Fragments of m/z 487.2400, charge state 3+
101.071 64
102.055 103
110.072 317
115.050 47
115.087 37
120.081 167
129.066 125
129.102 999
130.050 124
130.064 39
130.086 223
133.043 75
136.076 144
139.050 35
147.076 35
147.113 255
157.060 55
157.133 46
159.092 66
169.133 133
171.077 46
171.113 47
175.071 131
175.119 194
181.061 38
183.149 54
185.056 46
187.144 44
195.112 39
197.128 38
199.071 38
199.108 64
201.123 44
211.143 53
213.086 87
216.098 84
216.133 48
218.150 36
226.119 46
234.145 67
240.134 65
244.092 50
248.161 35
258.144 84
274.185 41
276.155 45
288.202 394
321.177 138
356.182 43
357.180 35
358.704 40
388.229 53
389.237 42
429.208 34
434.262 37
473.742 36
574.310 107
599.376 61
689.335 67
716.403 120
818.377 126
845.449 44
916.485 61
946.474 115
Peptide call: TN[+0.9840]TPVKEDWNVR - tentative, 55%; else TNTPVKEDWNVR via the M+1 peak - speculative, 35%
A deamidated peptide is hard to tell from a heavier isotope of the unmodified one.
Species: Homo sapiens; Measured neutral mass: 1458.698 Da
Annotated peaks (top candidate):
175.119,y1
818.377,y6
946.474,y7
574.310,y4
102.055,imm(E)
689.335,y5
159.092,imm(W)
388.229,y3
274.185,y2
199.071,b2-18
473.742,y7(2+)

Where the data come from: Derived from Homo sapiens. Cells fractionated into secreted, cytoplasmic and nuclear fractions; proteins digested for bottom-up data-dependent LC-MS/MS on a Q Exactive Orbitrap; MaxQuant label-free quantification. Conditions of this sample: material: primary fibroblasts; treatment: untreated control; extract: cytoplasmic fraction; method: LC-MS/MS data-dependent, Q Exactive, label-free. Proteins were digested with trypsin. Note that fragmentation was by HCD.